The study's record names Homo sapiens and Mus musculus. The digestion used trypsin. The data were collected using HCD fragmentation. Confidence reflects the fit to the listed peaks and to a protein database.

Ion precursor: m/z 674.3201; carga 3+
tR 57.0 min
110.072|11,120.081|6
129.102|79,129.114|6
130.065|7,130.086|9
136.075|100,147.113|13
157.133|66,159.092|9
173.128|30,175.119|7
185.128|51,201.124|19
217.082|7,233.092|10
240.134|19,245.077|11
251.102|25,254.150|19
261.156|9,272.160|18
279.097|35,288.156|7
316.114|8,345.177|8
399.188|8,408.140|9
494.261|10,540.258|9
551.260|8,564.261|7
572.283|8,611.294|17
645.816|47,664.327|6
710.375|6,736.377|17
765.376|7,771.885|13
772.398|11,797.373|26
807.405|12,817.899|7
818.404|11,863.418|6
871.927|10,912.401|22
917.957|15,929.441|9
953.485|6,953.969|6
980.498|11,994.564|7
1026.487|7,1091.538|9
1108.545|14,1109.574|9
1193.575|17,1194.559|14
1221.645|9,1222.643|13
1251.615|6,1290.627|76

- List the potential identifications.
    YDEAASYIQSKFEDLNK, confident

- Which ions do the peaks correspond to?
  147.11 y(1) +K
261.16 y(2) +N
765.38 y(6)
980.50 y(8) +SK
1108.55 y(9) +Q
1221.65 y(10) +I
736.38 y(12)^2 +SY
771.89 y(13)^2 +A
807.41 y(14)^2 +A
871.93 y(15)^2 +E
929.44 y(16)^2 +D
279.10 b(2) +YD
408.14 b(3) +E
129.10 y(1)-H2O
130.09 y(1)-NH3
1091.54 y(9)-NH3
863.42 y(15)-NH3^2
251.10 a(2)
316.11 DEA internal
120.08 imm(F)
136.08 imm(Y)
1222.64 y(10) 13C

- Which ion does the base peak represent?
  Peak at m/z 136.075, assigned imm(Y): the immonium ion of tyrosine.

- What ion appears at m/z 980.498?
  It is y(8) at m/z 980.498: the last 8 residues (SKFEDLNK), charge 1+.

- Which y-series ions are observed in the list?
  y1, y2, y6, y8, y9, y10, y12, y13, y14, y15 and y16.

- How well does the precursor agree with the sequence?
  Calculated m/z 674.3215 implies an error of -2.0 ppm.